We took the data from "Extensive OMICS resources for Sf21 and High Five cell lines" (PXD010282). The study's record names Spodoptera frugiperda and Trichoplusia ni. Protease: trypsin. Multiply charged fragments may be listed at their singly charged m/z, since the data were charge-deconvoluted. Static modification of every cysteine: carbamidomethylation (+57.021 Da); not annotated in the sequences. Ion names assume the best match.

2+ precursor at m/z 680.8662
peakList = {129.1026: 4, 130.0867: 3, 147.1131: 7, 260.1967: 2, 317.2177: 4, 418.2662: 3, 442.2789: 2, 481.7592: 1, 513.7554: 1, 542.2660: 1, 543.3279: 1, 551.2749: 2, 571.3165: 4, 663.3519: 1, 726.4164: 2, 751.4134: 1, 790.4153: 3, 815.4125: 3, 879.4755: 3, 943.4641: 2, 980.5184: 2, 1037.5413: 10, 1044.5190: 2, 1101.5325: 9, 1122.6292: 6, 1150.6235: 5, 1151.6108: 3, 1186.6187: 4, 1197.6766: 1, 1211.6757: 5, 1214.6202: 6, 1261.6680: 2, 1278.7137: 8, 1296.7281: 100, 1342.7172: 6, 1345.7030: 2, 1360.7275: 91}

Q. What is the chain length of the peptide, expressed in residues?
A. Residue count: 12.

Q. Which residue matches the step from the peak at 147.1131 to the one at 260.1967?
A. A residue mass of 113.0841, that of leucine or isoleucine (L/I), matches the observed gap of 113.0836.

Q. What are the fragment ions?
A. y1 (147.1131) | y2 (260.1967) | y3 (317.2177) | y4 (418.2662) | y7 (790.4153) | y11 (1261.6680) | b4 (442.2789) | b5 (571.3165) | b7 (815.4125) | b8 (943.4641) | b9 (1044.5190) | b10 (1101.5325) | b10^2+ (551.2749) | b11 (1214.6202) | y1-H2O (129.1026) | y1-NH3 (130.0867) | y7-CH4SO (726.4164) | b7-CH4SO (751.4134) | b8-CH4SO (879.4755) | b9-CH4SO (980.5184) | b9-H2O^2+ (513.7554) | b10-CH4SO (1037.5413) | b10-H2O^2+ (542.2660) | b11-CH4SO (1150.6235) | a5 (543.3279) | a11 (1186.6187) | prec (1360.7275)

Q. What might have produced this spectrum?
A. VSVREPM[Oxidation]QTGIK (high)

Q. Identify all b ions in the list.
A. b4, b5, b7, b8, b9, b10 and b11.